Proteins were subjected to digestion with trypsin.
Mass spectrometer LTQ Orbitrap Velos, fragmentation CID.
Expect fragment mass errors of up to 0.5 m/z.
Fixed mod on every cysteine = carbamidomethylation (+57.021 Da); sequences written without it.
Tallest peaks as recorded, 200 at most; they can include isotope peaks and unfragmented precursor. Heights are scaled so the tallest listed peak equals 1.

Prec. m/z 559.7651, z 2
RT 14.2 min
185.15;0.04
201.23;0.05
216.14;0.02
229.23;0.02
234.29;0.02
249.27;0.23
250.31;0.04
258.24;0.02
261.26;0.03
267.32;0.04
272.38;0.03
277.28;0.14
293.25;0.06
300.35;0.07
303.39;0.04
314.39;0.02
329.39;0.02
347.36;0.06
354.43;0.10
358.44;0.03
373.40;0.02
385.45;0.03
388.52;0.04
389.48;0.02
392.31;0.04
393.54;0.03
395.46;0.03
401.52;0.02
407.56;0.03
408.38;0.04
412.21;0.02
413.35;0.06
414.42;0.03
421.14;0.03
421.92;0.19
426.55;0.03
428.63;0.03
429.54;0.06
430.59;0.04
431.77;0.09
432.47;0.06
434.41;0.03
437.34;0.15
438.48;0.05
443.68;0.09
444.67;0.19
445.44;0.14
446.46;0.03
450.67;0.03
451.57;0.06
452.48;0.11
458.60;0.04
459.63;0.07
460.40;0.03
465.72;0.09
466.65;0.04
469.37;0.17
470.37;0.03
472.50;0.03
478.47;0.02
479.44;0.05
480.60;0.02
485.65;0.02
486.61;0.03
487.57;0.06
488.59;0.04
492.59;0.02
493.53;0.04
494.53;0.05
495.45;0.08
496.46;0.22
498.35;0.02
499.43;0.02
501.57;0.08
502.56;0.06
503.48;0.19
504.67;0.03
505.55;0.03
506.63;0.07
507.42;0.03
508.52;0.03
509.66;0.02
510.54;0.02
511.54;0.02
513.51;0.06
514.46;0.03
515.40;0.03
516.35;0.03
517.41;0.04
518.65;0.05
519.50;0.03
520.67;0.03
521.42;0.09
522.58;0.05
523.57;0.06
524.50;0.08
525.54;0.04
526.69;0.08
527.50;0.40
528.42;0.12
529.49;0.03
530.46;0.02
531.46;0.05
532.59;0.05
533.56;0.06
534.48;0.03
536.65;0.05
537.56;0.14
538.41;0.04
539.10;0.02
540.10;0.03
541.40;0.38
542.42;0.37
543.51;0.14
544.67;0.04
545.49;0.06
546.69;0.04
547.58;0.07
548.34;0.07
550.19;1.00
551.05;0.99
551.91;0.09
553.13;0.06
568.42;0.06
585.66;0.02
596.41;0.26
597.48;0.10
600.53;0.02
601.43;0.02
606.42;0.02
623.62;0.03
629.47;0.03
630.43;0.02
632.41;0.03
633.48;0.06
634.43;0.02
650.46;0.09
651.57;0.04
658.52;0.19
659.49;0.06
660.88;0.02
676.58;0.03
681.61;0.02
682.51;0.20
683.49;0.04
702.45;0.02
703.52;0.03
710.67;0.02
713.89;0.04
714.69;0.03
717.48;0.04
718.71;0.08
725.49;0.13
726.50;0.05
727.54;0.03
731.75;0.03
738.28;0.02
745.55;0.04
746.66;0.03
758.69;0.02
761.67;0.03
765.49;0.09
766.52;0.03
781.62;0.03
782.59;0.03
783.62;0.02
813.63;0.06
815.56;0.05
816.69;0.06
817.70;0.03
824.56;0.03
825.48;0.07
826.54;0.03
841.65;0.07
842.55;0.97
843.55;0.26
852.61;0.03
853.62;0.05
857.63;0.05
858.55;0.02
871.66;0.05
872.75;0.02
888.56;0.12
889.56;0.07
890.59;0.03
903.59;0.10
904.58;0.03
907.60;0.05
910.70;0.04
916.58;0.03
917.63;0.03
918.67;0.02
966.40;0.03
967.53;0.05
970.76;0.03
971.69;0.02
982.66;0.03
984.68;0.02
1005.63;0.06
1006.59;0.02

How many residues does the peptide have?
9 residues in total.

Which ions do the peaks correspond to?
m/z 267.32: y2
m/z 354.43: y3
m/z 469.37: y4
m/z 568.42: y5
m/z 682.51: y6
m/z 842.55: y7
m/z 421.92: y7 2+
m/z 503.48: y8 2+
m/z 277.28: b2
m/z 437.34: b3
m/z 650.46: b5
m/z 765.49: b6
m/z 632.41: b5-H2O
m/z 249.27: a2 or y2-H2O
m/z 438.48: b3 isotope
m/z 470.37: y4 isotope
m/z 651.57: b5 isotope
m/z 683.49: y6 isotope
m/z 766.52: b6 isotope
m/z 843.55: y7 isotope

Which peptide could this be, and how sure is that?
LYCNVDSNK[+6.0201]
Certainty: 99%

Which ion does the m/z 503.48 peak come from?
The ion y8 2+ accounts for m/z 503.48: the last 8 residues (YCNVDSNK), charge 2+.

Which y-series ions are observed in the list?
y2, y3, y4, y5, y6, y7 and y8.

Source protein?
Exosome complex component 10 (EXOSC10, Q01780), residues 409 to 417.

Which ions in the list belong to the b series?
b2, b3, b5 and b6.